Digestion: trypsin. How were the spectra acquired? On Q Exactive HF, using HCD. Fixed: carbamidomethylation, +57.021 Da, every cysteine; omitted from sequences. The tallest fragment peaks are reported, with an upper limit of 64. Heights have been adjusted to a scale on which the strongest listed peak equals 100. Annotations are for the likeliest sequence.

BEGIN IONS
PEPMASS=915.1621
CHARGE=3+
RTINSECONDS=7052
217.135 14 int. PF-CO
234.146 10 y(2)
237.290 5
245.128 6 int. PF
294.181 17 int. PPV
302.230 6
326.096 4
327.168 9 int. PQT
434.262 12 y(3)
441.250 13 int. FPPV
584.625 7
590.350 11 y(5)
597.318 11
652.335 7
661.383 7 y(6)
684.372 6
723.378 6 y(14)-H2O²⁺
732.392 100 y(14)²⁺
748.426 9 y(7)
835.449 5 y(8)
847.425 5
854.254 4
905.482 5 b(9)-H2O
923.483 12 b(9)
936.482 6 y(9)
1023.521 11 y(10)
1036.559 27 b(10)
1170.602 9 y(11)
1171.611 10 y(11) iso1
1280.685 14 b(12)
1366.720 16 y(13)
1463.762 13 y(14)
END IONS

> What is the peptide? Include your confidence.
#1 LPQTPLDTGIPFPPVFSTSSAGVK(lac)SK 90%

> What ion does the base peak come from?
What appears at m/z 732.392 is y(14)²⁺, namely the last 14 residues (PPVFSTSSAGVKSK), charge 2+.

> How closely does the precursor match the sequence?
Error in ppm: +6.0 (calculated m/z 915.1566).